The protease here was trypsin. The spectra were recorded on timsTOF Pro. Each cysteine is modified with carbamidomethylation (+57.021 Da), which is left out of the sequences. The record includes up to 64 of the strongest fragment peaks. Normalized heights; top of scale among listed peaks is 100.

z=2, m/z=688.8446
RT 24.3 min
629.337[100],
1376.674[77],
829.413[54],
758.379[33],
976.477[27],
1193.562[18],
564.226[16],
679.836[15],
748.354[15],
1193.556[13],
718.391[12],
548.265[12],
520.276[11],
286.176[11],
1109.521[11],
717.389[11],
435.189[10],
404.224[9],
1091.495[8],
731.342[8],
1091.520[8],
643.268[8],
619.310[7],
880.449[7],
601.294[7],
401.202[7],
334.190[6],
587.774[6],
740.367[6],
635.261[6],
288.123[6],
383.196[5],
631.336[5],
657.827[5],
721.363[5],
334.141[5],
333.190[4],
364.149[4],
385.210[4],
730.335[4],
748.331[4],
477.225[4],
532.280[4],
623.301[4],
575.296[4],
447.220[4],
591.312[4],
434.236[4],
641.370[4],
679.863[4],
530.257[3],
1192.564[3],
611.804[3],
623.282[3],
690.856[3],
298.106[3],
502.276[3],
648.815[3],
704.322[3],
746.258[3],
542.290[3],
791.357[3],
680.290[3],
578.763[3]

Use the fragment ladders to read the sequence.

Charge 2+ and m/z 688.8446 put the neutral mass of the precursor at 1375.675 Da.

y ions, from the C-terminus, starting at water plus a proton (19.018):
y? 333.190: +314.172 = maybe K + W; order not shown
y? 404.224: +71.034 = A
y? 532.280: +128.056 = Q
y? 629.337: +97.057 = P
y? 758.379: +129.042 = E
y? 829.413: +71.034 = A
y? 976.477: +147.064 = F
y? 1091.520: +115.043 = D
y? 1192.564: +101.044 = T
Step from the final y ion to the whole peptide (MH+): 184.12 = maybe A + L/I; order not shown

Reading from the N-terminal end, the b series starts at a proton (1.007):
b? 286.176: +285.169 = an unassigned stretch
b? 401.202: +115.026 = D
b? 548.265: +147.063 = F
b? 619.310: +71.045 = A
b? 748.354: +129.044 = E

Result: {184.12}TDFAEPQA{314.172}, incomplete where a mass is shown.

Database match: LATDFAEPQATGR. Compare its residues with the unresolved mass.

The gap of 184.12 is LA, calculated 184.121.
The gap of 314.172 is TGR, calculated 314.170.
The peptide's calculated mass is 1375.673 Da.

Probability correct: 0.99
Peak assignments:
m/z 333.19: y3
m/z 404.22: y4
m/z 532.28: y5
m/z 629.34: y6
m/z 758.38: y7
m/z 829.41: y8
m/z 976.48: y9
m/z 1091.52: y10
m/z 1192.56: y11
m/z 286.18: b3
m/z 401.20: b4
m/z 548.27: b5
m/z 619.31: b6
m/z 748.35: b7
m/z 740.37: y7-H2O
m/z 587.77: y11-H2O++
m/z 623.30: y12-H2O++
m/z 383.20: b4-H2O
m/z 530.26: b5-H2O
m/z 601.29: b6-H2O
m/z 730.34: b7-H2O
m/z 520.28: a5
m/z 591.31: a6
m/z 679.84: precursor-H2O++
m/z 1376.67: precursor
m/z 334.14: int. DFA
m/z 364.15: int. TDF
m/z 435.19: int. ATDF